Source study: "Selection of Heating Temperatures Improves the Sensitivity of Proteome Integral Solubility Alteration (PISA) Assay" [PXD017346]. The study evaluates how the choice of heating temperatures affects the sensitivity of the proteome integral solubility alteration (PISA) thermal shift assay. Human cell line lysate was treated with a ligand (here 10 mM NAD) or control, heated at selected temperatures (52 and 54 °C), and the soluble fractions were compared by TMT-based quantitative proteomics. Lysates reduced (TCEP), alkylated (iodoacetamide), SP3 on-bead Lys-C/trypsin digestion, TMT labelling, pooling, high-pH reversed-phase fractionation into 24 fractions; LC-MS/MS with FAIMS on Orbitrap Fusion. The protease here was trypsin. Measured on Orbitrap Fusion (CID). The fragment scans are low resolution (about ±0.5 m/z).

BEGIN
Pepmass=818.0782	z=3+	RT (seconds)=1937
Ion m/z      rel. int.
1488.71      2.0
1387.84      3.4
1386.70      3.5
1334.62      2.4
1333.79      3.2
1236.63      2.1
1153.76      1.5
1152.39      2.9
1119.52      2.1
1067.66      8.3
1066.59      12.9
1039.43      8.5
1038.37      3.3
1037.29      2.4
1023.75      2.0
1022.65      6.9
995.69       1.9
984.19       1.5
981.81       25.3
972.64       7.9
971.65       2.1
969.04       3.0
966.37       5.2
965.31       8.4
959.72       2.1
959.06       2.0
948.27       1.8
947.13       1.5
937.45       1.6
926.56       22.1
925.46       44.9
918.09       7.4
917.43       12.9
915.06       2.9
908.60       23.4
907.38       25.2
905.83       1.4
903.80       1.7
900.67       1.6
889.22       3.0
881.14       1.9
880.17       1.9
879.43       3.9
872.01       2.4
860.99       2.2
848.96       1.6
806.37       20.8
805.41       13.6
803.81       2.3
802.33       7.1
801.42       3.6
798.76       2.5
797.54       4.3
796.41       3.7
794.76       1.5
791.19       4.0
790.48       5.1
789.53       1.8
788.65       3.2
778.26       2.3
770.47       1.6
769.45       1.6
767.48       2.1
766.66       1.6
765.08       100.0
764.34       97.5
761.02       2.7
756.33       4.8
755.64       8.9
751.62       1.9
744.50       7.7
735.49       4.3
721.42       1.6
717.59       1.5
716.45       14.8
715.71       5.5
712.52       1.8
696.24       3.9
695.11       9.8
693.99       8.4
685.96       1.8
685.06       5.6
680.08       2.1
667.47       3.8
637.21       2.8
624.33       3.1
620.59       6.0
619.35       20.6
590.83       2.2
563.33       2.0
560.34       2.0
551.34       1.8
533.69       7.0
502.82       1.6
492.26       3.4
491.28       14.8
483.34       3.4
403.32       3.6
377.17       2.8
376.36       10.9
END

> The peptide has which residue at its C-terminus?
Lysine, written K.

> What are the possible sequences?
{"ELHMLATEPPPGITC(+57.02)WQDK(+229.16)": "very high, 99%"}

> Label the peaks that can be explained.
y1 = 376.36 | y1 M+1 = 377.17 | y2 = 491.28 | y2 M+1 = 492.26 | b10^2 = 560.34 | y3 = 619.35 | b5 = 624.33 | b13^2 = 693.99 | b6 = 695.11 | b6 M+1 = 696.24 | b14^2 = 744.50 | y11-18^2 = 755.64 | y11^2 = 764.34 | b7 = 796.41 | y4 = 805.41 | y13^2 = 879.43 | b8-18 = 907.38 | y14^2 = 915.06 | b16^2 = 917.43 | b8 = 925.46 | b8 M+1 = 926.56 | y5 = 965.31 | y5 M+1 = 966.37 | y15^2 = 971.65 | b17^2 = 981.81 | b9 = 1022.65 | b9 M+1 = 1023.75 | y16^2 = 1037.29 | b18^2 = 1039.43 | y6 = 1066.59 | y6 M+1 = 1067.66 | b10 = 1119.52 | y8 = 1236.63 | y9 = 1333.79 | y9 M+1 = 1334.62 | b13 = 1386.70 | b13 M+1 = 1387.84